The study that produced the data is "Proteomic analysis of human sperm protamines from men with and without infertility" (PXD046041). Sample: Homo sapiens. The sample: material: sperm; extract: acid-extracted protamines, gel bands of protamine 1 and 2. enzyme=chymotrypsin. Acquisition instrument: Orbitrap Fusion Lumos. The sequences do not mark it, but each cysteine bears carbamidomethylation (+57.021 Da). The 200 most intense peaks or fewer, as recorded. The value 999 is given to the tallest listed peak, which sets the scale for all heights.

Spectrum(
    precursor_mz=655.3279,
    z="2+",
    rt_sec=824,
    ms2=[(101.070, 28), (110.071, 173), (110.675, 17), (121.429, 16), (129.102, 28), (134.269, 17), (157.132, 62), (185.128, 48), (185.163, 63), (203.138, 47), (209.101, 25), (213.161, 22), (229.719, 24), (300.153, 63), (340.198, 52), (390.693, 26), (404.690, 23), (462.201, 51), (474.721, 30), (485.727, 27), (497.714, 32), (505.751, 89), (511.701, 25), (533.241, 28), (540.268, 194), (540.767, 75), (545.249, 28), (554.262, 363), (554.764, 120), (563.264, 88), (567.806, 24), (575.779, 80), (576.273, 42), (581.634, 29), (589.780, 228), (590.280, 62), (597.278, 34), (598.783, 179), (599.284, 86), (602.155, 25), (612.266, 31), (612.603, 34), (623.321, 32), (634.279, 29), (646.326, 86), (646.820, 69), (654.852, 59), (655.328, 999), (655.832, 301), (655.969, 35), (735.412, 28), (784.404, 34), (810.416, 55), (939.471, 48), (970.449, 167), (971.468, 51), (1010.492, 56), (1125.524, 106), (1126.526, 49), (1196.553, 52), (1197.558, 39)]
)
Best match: IADAEQRGEHAL
ID confidence: high, 99%
Modified residues: none
Calculated monoisotopic mass: 1308.6422 Da
Mass error: -0.7 ppm
Bond coverage: 9 of 11
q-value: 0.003
Protein: Keratin, type II cytoskeletal 2 epidermal (KRT2, P35908)
Species: Homo sapiens
Measured neutral mass: 1308.641 Da
Residues the ladder does not order: Q6-R7, G8-E9
Ions assigned: [(101.070, "immonium Q"), (110.071, "immonium H"), (157.132, "a2"), (185.128, "b2"), (203.138, "y2"), (209.101, "int(HA)"), (300.153, "b3"), (340.198, "y3"), (485.727, "b9^2+"), (505.751, "y9^2+"), (545.249, "b10-H2O^2+"), (554.262, "b10^2+"), (554.764, "b10^2+ M+1"), (563.264, "y10^2+"), (589.780, "b11^2+"), (590.280, "b11^2+ M+1"), (598.783, "y11^2+"), (599.284, "y11^2+ M+1"), (646.326, "parent-H2O^2+"), (646.820, "parent-NH3^2+"), (655.328, "parent^2+"), (655.832, "parent^2+ M+1"), (784.404, "b7"), (810.416, "y7"), (939.471, "y8"), (970.449, "b9"), (1010.492, "y9"), (1125.524, "y10"), (1126.526, "y10 M+1"), (1196.553, "y11"), (1197.558, "y11 M+1")]